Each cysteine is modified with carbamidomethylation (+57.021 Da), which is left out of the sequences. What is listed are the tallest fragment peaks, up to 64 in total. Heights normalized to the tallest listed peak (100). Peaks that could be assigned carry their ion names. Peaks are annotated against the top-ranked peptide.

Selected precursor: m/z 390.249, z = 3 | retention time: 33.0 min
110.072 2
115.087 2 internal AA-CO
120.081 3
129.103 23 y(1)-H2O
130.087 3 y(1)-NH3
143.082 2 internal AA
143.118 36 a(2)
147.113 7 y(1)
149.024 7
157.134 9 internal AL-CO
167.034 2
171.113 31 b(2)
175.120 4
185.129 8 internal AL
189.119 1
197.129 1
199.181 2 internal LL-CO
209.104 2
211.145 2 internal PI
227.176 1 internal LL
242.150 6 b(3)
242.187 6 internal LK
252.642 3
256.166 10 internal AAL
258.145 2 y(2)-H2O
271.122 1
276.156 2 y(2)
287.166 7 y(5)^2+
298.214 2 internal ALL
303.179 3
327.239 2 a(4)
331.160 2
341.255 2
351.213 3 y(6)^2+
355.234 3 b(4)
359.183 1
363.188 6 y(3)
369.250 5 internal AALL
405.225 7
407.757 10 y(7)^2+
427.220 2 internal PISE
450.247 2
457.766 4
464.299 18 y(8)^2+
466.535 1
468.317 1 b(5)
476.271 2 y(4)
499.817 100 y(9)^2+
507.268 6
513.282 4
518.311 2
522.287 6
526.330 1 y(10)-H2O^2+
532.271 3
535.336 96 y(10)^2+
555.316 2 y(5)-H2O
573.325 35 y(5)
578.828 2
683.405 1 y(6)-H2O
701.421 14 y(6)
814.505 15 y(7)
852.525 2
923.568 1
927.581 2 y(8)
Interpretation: VAALLKPISEK
Certainty: near certain
PTMs: none
Molecular formula: C54H97N13O15
Calculated mass: 1167.7227 Da
Explained intensity: 86%
Source protein: Adenylyl cyclase-associated protein 2 (CAP2, P40123)
Position in protein: 103-113
Organism: Homo sapiens
Neutral mass: 1167.725 Da
Stretches of unproven order: none

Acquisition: This sample is of Homo sapiens origin. Which fragmentation method? HCD.